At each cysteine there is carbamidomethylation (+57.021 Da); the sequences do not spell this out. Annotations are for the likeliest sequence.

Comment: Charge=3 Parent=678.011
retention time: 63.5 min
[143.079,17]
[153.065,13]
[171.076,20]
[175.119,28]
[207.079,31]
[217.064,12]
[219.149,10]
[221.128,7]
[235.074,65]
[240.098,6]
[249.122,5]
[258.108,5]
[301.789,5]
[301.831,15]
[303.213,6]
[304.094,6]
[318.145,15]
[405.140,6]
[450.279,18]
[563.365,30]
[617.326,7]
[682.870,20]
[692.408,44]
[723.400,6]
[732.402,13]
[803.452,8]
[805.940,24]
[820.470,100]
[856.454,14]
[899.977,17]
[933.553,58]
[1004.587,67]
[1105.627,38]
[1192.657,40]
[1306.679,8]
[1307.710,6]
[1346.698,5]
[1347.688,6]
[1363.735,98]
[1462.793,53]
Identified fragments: 175.119 -> y1 | 303.213 -> y2 | 450.279 -> y3 | 563.365 -> y4 | 692.408 -> y5 | 820.470 -> y6 | 933.553 -> y7 | 1004.587 -> y8 | 1105.627 -> y9 | 1192.657 -> y10 | 1363.735 -> y12 | 1462.793 -> y13 | 235.074 -> b2 | 803.452 -> y6-NH3 | 1346.698 -> y12-NH3 | 723.400 -> y13-NH3++ | 171.076 -> b2-CH4SO | 217.064 -> b2-H2O | 258.108 -> b3-CH4SO | 304.094 -> b3-H2O | 405.140 -> b4-H2O | 207.079 -> a2 | 221.128 -> internal TF-CO | 249.122 -> internal TF
Peptide matches: {"M(+15.99)SSTFVGNSTAIQELFKR": "99%"}
Molecular formula: C88H142N24O29S | Calculated mass: 2031.0095 Da | Share of listed intensity explained: 79% | Bond coverage: 13 of 17 | Observed mass: 2031.011 Da

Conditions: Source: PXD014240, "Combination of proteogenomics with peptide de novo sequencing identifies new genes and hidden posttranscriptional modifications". Sample from Sordaria macrospora. Sample details: strain: R19027 (wild type); genotype: wild type; genome: PRJNA391581; material: mycelium; time: 7 days; medium: BMM liquid medium; method: trypsin digestion, pH 8. The peptides come from proteins digested with trypsin.